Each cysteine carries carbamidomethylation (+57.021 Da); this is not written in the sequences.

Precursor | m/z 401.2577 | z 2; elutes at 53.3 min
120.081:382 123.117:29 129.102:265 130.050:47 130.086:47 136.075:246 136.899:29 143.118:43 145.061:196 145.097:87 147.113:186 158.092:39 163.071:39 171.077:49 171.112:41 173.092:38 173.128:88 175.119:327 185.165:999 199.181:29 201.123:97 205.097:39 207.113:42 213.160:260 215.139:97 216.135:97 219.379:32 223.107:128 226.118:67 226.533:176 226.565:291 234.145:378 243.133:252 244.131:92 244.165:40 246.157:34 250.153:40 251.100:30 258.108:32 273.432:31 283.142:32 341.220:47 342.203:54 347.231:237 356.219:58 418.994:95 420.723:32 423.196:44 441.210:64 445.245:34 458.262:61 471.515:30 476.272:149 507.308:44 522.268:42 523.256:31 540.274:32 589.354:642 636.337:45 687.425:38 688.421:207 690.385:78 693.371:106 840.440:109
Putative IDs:
1. LVLELSK (70%)
2. LVIELSK (25%)
Precursor neutral mass: 800.501 Da
Fragment ions, taking the likeliest candidate: 129.102 -> y1-H2O+, 130.086 -> y1-NH3+, 147.113 -> y1+, 173.128 -> LS-CO internal, 185.165 -> a2+, 201.123 -> LS internal, 213.160 -> b2+, 215.139 -> LE-CO internal, 216.135 -> y2-H2O+, 234.145 -> y2+, 243.133 -> LE internal, 342.203 -> VLE internal, 347.231 -> y3+, 356.219 -> LEL internal, 458.262 -> y4-H2O+, 476.272 -> y4+, 589.354 -> y5+, 688.421 -> y6+

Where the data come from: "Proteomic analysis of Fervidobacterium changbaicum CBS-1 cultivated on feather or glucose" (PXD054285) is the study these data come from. This one is from Fervidobacterium changbaicum. Sample details: strain: CBS-1; genome: CP026721. The digesting enzyme was trypsin. Analysis was carried out on Orbitrap Exploris 480.